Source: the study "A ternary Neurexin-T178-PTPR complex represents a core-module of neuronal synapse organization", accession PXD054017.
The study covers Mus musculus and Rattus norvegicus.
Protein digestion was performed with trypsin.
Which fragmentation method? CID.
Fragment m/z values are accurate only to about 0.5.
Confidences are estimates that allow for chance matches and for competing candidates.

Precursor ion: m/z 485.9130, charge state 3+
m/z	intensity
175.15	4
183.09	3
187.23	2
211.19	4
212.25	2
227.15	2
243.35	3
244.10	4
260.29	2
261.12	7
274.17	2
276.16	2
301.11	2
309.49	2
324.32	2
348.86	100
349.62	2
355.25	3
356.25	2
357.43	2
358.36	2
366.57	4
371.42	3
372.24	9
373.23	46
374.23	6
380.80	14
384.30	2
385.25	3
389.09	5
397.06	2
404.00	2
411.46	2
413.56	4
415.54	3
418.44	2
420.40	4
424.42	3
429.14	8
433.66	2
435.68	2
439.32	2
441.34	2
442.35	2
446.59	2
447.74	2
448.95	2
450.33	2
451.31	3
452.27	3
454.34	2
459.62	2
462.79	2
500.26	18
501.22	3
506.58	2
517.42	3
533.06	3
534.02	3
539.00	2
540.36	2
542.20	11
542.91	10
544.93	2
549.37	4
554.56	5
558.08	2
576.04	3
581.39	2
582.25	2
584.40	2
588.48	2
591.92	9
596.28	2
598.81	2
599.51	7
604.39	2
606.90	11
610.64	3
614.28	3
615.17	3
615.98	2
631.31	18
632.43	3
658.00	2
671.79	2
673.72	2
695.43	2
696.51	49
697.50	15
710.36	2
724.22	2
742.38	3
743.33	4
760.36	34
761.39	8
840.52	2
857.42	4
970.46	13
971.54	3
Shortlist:
#1 DQGAQMEPLLPTR (confidence 99%)
PTMs: none
Elemental formula: C61H102N18O21S
Share of listed intensity explained: 68%
Bond coverage: 10 of 12
Residues the ladder does not order: D1-Q2, P11-T12
Labelled peaks:
175.15: y1
244.10: b2
301.11: b3
348.86: y6^2+
372.24: b4
373.23: y3
374.23: y3 isotope
380.80: b7^2+
429.14: b8^2+
500.26: b5
501.22: b5 isotope
542.20: b10^2+
542.91: y9^2+
599.51: y5
606.90: y11^2+
631.31: b6
696.51: y6
697.50: y6 isotope
742.38: b7-H2O
760.36: b7
761.39: b7 isotope
857.42: b8
970.46: b9
971.54: b9 isotope